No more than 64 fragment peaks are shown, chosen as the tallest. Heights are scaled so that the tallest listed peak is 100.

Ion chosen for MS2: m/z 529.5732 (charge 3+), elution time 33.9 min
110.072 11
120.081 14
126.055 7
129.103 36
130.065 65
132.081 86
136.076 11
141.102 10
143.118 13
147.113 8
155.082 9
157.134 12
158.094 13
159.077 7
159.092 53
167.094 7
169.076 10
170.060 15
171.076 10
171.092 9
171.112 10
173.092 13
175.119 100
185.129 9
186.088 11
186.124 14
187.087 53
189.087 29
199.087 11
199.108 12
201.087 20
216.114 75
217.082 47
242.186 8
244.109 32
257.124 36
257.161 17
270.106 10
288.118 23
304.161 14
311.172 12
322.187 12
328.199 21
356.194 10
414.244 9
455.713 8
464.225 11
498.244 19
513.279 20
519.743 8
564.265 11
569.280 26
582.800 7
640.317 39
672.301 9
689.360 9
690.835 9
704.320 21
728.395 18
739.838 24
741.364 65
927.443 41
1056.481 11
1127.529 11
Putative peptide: GWSEAEWTAAH(cam)ER 90%
Chemical formula: C69H95N21O23; Precursor error: +4.3 ppm; Share of listed intensity explained: 51%; Backbone bonds with an ion: 10 of 12; Neutral mass: 1585.698 Da
Matched peaks:
Imm-H: 110.072
int(TA-H2O): 155.082
y1-NH3+: 158.094
Imm-W: 159.092
int(TA): 173.092
y1+: 175.119
int(SE-CO): 189.087
int(EA): 201.087
a2+: 216.114
int(SE): 217.082
b2+: 244.109
int(SEA-H2O): 270.106
int(SEA): 288.118
y2+: 304.161
y7-NH3++: 455.713
y7++: 464.225
y3+: 498.244
y8-H2O++: 519.743
y9++: 564.265
y4+: 569.280
y5+: 640.317
y11++: 672.301
y6+: 741.364
y7+: 927.443
y8+: 1056.481
y9+: 1127.529

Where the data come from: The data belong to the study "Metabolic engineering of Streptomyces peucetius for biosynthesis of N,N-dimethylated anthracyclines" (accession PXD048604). The sample originates from Streptomyces peucetius subsp. caesius. Proteins were proteolysed with trypsin. These are HCD spectra acquired on Q Exactive HF.